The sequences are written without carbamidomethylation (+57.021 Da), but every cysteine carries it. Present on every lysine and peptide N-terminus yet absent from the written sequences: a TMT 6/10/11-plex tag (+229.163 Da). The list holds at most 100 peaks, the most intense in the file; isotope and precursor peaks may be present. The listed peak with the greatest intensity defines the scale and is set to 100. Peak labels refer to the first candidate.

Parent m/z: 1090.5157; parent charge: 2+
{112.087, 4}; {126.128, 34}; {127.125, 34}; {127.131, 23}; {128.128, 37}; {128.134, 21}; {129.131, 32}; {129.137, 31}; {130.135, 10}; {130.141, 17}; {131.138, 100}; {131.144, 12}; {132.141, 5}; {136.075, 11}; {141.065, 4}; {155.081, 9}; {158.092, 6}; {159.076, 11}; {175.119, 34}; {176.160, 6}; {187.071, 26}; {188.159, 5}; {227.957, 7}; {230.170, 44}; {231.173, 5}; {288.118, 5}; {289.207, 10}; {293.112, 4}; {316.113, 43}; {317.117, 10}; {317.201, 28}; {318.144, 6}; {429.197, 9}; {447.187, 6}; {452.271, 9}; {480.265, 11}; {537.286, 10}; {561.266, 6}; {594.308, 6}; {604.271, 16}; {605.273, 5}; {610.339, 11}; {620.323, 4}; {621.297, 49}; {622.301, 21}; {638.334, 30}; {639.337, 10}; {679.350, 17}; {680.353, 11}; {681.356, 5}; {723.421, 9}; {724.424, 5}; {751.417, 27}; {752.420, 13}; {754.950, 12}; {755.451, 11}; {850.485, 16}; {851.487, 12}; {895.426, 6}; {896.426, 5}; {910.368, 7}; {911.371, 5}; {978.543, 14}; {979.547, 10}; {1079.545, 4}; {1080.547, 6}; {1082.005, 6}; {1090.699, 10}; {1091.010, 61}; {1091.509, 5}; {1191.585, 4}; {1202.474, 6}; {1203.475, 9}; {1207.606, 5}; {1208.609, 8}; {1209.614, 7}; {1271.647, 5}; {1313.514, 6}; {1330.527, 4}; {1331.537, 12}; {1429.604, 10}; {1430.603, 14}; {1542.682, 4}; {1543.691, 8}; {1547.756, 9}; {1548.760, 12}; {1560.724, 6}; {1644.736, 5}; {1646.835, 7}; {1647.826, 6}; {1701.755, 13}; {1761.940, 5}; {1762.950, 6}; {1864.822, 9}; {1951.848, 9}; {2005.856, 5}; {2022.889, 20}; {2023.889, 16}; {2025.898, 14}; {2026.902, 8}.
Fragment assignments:
- y1 +R, 175.12
- y5, 621.30
- y7 +CE, 910.37
- y9 +YE, 1202.47
- y10 +Q, 1330.53
- y11 +V, 1429.60
- y12 +I, 1542.68
- b1 +S, 317.20
- b2 +Y, 480.27
- b3 +G, 537.29
- b4 +T, 638.33
- b5 +I, 751.42
- b6 +V, 850.49
- b7 +Q, 978.54
- y1-NH3, 158.09
- y5-NH3, 604.27
- y10-NH3, 1313.51
- b4-H2O, 620.32
- a1, 289.21
- a2, 452.27
- a4, 610.34
- a5, 723.42
- precursor-NH3++, 1082.01
- internal PGY, 318.14
- internal EPGY, 447.19
- immonium R-NH3, 112.09
- immonium Y, 136.08
- whole tag, 230.17
- reporter, 126.13
- reporter, 127.13
- reporter, 127.13
- reporter, 128.13
- reporter, 128.13
- reporter, 129.13
- reporter, 129.14
- reporter, 130.14
- reporter, 130.14
- reporter, 131.14
- reporter, 131.14
- reporter 13C, 132.14
- whole tag 13C, 231.17
- y5-NH3 13C, 605.27
- y5 13C, 622.30
- b4 13C, 639.34
- a5 13C, 724.42
- b5 13C, 752.42
- b6 13C, 851.49
- y7 13C, 911.37
- b7 13C, 979.55
- y11 13C, 1430.60
Potential peptides:
#1 SYGTIVQYECEPGYER (prob. 99%)
Modified residues: only the fixed ones; Chemical formula: C93[13C]4H143N22[15N]O32S; Calculated monoisotopic mass: 2179.0095 Da; Species: Drosophila melanogaster; Measured neutral mass: 2179.017 Da

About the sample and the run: The analysed material came from Drosophila melanogaster. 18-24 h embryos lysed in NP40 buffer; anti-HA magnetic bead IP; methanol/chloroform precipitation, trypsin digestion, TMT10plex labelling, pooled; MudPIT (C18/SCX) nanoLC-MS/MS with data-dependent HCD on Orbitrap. The sample: material: embryos; time: 18-24 h after egg laying; extract: anti-HA immunoprecipitation; mixed conditions: BRWD3-HA IP and Oregon-R control IP, 3 replicates each. Digestion: trypsin. MS/MS on Orbitrap Fusion, fragmentation by HCD.